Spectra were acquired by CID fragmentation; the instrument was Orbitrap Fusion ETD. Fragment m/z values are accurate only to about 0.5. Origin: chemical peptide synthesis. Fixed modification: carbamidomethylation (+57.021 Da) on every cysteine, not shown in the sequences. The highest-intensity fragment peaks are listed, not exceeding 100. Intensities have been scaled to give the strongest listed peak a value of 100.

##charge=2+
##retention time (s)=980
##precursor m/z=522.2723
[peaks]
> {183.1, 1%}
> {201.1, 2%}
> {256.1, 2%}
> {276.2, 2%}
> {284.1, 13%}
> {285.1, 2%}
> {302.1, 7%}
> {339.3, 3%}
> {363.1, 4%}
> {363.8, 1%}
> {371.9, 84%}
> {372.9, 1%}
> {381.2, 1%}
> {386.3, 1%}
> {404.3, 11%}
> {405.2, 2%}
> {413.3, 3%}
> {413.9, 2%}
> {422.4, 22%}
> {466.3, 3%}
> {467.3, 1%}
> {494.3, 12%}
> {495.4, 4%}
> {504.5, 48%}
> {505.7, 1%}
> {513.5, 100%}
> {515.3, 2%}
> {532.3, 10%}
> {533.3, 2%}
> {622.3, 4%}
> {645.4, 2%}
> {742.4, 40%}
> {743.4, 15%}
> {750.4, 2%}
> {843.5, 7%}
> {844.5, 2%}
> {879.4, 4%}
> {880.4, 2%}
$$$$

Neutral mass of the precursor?
Evaluating 2 × (m/z − 1.00728) gives 1042.530 Da.

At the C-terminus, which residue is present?
Lysine, i.e. K.

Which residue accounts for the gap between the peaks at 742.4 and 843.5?
The residue matching the gap of 101.1 is threonine (T), residue mass 101.0.

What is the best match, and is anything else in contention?
EATPLQQEK
How sure: very strong, 99%

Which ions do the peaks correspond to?
p-18^2 513.5; y6^2 371.9; y6 742.4; y7^2 422.4; y6 13C 743.4; b3-18 284.1; b5-18 494.3; y3 404.3; y4 532.3; b3 302.1; y7 843.5; b8-18 879.4; b6-18 622.3; b5-18 13C 495.4; y7-18^2 413.3; y7 13C 844.5; y4 13C 533.3; b2 201.1; y2 276.2; y3 13C 405.2; b7-18 750.4; b4-18 381.2

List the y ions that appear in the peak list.
y2, y3, y4, y6 and y7.

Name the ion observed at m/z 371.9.
The annotation at m/z 371.9 is y6^2, which stands for the last 6 residues (PLQQEK), charge 2+.